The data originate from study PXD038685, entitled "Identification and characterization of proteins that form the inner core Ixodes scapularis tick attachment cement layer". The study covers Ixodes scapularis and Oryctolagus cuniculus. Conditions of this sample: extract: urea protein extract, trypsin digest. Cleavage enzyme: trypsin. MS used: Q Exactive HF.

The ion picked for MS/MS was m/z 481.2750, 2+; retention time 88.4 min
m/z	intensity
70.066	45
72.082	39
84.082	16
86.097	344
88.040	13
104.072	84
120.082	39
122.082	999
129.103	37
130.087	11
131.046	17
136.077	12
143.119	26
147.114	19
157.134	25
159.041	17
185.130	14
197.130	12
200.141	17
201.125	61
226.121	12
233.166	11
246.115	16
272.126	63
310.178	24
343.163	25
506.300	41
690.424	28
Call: (+43.01)-DIALPVYK
Confidence in the match: 75%
Assigned peaks: Imm-P 70.07, Imm-V 72.08, Imm-K-NH3 84.08, Imm-L/I 86.10, Imm-D 88.04, y1-H2O 129.10, y1-NH3 130.09, a1 131.05, Imm-Y 136.08, y1 147.11, b1 159.04, b2 272.13, y2 310.18, b3 343.16, y4 506.30, y6 690.42